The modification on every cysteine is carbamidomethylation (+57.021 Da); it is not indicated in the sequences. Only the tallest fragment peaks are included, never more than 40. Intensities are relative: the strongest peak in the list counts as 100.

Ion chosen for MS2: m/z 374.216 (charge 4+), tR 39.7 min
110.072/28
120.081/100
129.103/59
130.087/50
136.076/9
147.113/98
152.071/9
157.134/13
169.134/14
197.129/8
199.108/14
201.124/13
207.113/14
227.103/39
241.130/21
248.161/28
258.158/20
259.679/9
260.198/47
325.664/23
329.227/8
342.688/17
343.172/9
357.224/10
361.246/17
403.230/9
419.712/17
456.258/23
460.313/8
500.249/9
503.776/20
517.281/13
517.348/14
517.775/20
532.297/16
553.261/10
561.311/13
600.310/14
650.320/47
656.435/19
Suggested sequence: TRVSQEHPVVLTK (firm)
Mods: none | Matched intensity: 43% | Source protein: Carbamoyl-phosphate synthase [ammonia], mitochondrial (Cps1, Q8C196) | Protein positions: 1156-1168 | Species: Mus musculus
Peak annotations:
110.072/28 "imm. H"
120.081/100 "?"
129.103/59 "y1-H2O"
130.087/50 "y1-NH3"
136.076/9 "?"
147.113/98 "y1"
152.071/9 "?"
157.134/13 "?"
169.134/14 "?"
197.129/8 "?"
199.108/14 "?"
201.124/13 "?"
207.113/14 "?"
227.103/39 "?"
241.130/21 "b2-NH3"
248.161/28 "y2"
258.158/20 "b2"
259.679/9 "?"
260.198/47 "?"
325.664/23 "?"
329.227/8 "a3"
342.688/17 "?"
343.172/9 "?"
357.224/10 "b3"
361.246/17 "y3"
403.230/9 "?"
419.712/17 "b7^2+"
456.258/23 "?"
460.313/8 "y4"
500.249/9 "?"
503.776/20 "?"
517.281/13 "?"
517.348/14 "?"
517.775/20 "b9^2+"
532.297/16 "?"
553.261/10 "?"
561.311/13 "?"
600.310/14 "?"
650.320/47 "?"
656.435/19 "y6"

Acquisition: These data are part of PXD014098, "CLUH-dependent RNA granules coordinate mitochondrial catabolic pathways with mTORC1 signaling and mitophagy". Source organism: Mus musculus. Proteins extracted in 4% SDS, acetone precipitated, reduced/alkylated, LysC/trypsin digested, SDB-RPS StageTip desalted; Easy nLC 1000 with 50 cm C18 column, 240 min gradient, Q Exactive Plus DDA top10 HCD; MaxQuant LFQ. Experimental condition: material: primary hepatocytes; genotype: liver-specific Cluh knockout. Proteins were digested with trypsin. Method used for fragmentation: HCD.